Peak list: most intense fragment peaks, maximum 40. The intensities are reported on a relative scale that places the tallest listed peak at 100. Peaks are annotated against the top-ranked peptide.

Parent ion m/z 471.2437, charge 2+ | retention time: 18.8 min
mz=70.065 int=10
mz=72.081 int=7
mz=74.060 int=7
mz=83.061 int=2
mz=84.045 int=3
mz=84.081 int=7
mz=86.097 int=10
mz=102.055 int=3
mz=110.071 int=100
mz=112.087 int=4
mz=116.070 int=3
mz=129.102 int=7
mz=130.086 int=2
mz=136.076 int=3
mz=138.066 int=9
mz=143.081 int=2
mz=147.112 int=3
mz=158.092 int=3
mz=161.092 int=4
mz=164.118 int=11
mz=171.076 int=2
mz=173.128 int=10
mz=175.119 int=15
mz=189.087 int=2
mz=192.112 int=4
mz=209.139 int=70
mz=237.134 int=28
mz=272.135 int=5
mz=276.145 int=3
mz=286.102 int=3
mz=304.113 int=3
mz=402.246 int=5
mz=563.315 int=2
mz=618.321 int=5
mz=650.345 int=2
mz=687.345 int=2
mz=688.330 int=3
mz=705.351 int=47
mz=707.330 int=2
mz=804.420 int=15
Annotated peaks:
y1 +R 175.119
y3 +LN 402.246
y5 +SE 618.321
y6 +S 705.351
y7 +V 804.420
b2 +HV 237.134
y1-NH3 158.092
y2-NH3 272.135
y6-H2O 687.345
y6-NH3 688.330
a2 209.139
int. SSE-H2O 286.102
int. SSE 304.113
Imm-V 72.081
Imm-E-H2O 84.045
Imm-L/I 86.097
Imm-E 102.055
Imm-H 110.071
Imm-R-NH3 112.087
Proposed sequence: HVSSELNR
Probability: 0.99
Alternatives: none found
Explained intensity: 77% | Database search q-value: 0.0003 | Residues whose order the peaks leave open: S4-E5, L6-N7

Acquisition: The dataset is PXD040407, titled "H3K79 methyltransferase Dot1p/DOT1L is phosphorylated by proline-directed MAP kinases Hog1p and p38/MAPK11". The sample analysed here came from Saccharomyces cerevisiae. Conditions of this sample: material: purified Dot1p protein (gel band). enzyme=trypsin. The instrument was Q Exactive HF.